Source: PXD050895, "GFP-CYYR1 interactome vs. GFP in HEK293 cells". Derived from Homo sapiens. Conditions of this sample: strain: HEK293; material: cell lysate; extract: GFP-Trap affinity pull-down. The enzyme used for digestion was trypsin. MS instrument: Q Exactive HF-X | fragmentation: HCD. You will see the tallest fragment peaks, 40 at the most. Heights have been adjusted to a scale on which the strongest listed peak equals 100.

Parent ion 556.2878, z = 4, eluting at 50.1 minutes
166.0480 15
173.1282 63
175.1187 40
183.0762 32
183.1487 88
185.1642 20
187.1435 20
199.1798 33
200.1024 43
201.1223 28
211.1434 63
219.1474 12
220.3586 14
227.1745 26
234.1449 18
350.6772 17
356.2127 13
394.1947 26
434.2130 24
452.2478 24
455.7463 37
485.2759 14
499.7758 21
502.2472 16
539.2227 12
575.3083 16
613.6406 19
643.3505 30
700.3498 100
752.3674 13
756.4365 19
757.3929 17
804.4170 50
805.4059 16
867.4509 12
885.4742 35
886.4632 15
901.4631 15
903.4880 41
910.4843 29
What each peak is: 234.1449 y2 +SK; 804.4170 y7; 903.4880 y8 +V; 452.2478 y8(2+); 575.3083 y10(2+) +FV; 613.6406 y15(3+); 200.1024 b2 +AQ; 394.1947 y7-NH3(2+); 885.4742 y8-H2O; 886.4632 y8-NH3; 183.0762 b2-NH3
Leading candidate: AQLAHYNFQFVVGQKEQSK
Match confidence: fairly confident
Could also be: -
Modified residues: none | Theoretical neutral mass: 2221.1280 Da | Share of listed intensity explained: 28% | Bonds covered: 6 of 18 | Protein match: Threonine--tRNA ligase, mitochondrial (TARS2, Q9BW92) | Position in protein: 660-678 | Taxon: Homo sapiens | Measured neutral mass: 2221.122 Da | Order taken from the database: A1-Q2, L3-A4, H5-Q9, F10-V11, G13-Q17, S18-K19